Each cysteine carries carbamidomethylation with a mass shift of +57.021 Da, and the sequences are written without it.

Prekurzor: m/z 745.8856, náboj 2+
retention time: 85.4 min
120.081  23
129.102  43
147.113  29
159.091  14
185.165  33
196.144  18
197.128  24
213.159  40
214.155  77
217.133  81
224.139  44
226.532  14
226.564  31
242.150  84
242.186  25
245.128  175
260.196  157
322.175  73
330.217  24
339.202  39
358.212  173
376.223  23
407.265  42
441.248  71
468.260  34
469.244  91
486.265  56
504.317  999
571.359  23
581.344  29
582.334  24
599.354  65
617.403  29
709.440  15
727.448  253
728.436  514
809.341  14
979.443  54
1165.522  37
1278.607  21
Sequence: VIIWGIDEW(ox)STR
Posterior probability: 35%
Alternative assignments: nothing close
Matched peaks: imm W = 159.091, a2 = 185.165, b2 = 213.159, y6 = 809.341, y8 = 979.443, y9 = 1165.522, y10 = 1278.607

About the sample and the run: The biological source of the sample is Fervidobacterium pennivorans DSM 9078. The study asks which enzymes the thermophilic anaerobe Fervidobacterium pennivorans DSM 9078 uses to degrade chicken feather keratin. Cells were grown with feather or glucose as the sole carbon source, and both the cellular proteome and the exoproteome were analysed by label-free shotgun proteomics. Conditions of this sample: strain: DSM 9078; genome: CP003260. Enzyme: trypsin. Analysis was carried out on Orbitrap Exploris 480.